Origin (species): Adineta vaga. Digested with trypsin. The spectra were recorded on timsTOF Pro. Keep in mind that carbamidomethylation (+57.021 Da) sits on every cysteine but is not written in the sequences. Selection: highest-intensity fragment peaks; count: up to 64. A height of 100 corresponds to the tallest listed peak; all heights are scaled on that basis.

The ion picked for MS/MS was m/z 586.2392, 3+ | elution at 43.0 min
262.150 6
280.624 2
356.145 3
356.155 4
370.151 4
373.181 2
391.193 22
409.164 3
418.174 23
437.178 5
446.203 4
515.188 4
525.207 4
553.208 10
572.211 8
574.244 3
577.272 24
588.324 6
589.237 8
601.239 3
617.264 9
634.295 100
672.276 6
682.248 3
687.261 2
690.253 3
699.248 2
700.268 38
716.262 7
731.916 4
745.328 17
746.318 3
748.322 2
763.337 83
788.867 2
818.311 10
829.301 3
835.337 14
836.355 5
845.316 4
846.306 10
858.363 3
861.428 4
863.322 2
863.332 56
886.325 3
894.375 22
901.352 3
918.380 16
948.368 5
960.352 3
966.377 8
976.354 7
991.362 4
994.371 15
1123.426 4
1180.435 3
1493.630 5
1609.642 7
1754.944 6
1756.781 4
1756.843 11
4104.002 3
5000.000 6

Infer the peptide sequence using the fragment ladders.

With a charge of 3+, the precursor at m/z 586.2392 amounts to 1755.696 Da as a neutral molecule.

y ions read from the C-terminal end; the starting point is water plus a proton (19.018):
y2 262.150: +243.132 = a gap that could be D + K, or R + S
y3 391.193: +129.043 = E
y4 577.272: +186.079 = W
y5 634.295: +57.023 = G
y6 763.337: +129.042 = E
y7 894.375: +131.038 = M
y ion 1609.642: +715.267 = unidentified residues
Final y -> MH+: 147.06 = F

b series, reading in from the N-terminus, initial value a proton (1.007):
b ion 515.188: +514.181 = unidentified residues
b ion 572.211: +57.023 = G
b ion 700.268: +128.057 = Q
b ion 863.332: +163.064 = Y
b ion 994.371: +131.039 = M
b ion 1180.435: +186.064 = a gap that could be W, or A + D, or E + G

The complement of y 1609.642 lies 367.12 from b 515.188: unidentified residues

Partial sequence: F<367.12>GQYMEGWE<243.132>.

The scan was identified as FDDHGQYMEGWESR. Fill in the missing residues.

367.12 Da is DDH, whose residues add up to 367.113.
243.132 Da is SR, whose residues add up to 243.133.
Peptide mass: 1755.695 Da (calculated).

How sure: 99%
Ions assigned: 634.295 y5, 763.337 y6, 863.332 b7, 700.268 b6, 577.272 y4, 894.375 y7, 391.193 y3, 745.328 y6-H2O, 994.371 b8, 835.337 a7, 846.306 b7-NH3, 553.208 b9-H2O++, 617.264 y5-NH3, 572.211 b5, 966.377 a8, 1609.642 y13, 976.354 b8-H2O, 672.276 a6, 262.150 y2, 515.188 b4, 845.316 b7-H2O, 1180.435 b10, 373.181 y3-H2O, 280.624 y4-NH3++